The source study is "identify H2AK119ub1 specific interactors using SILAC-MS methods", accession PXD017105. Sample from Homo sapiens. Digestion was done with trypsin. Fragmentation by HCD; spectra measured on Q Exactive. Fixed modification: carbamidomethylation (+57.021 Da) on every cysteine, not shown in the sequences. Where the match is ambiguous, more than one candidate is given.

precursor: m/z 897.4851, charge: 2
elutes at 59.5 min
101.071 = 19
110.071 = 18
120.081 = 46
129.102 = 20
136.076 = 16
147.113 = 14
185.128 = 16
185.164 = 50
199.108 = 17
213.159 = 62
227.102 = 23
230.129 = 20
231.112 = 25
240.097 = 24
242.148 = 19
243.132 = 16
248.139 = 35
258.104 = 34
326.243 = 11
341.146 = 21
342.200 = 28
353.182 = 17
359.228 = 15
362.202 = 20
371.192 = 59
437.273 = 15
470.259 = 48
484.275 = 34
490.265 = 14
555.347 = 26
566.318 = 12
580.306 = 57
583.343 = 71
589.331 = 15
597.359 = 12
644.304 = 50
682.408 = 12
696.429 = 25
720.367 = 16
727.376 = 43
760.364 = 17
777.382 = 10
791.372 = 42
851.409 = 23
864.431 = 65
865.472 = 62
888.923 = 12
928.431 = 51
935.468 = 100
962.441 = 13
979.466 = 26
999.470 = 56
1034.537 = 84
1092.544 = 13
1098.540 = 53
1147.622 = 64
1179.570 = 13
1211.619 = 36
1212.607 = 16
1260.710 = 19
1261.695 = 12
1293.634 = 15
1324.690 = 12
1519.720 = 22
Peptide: VLEQLIVAHFPM(+15.99)QSR(+10.01)
Confidence: 95%
Modified residues: oxidation on M12 and a heavy SILAC label on R15; Calculated monoisotopic mass: 1792.9533 Da; Error: +1.3 ppm; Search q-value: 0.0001; Protein: DNA-dependent protein kinase catalytic subunit (PRKDC, P78527); Measured neutral mass: 1792.956 Da
Annotated peaks:
* 101.071 = immonium Q
* 110.071 = immonium H
* 120.081 = immonium F
* 185.128 = y1
* 185.164 = a2
* 213.159 = b2
* 326.243 = int(LIV)
* 342.200 = b3
* 353.182 = int(LEQ-H2O)
* 371.192 = int(LEQ)
* 470.259 = b4
* 484.275 = int(LEQL)
* 555.347 = a5
* 566.318 = b5-NH3
* 580.306 = y5-CH4SO
* 583.343 = b5
* 644.304 = y5
* 696.429 = b6
* 727.376 = y6-CH4SO
* 791.372 = y6
* 864.431 = y7-CH4SO
* 928.431 = y7
* 935.468 = y8-CH4SO
* 999.470 = y8
* 1034.537 = y9-CH4SO
* 1098.540 = y9
* 1147.622 = y10-CH4SO
* 1211.619 = y10
* 1260.710 = y11-CH4SO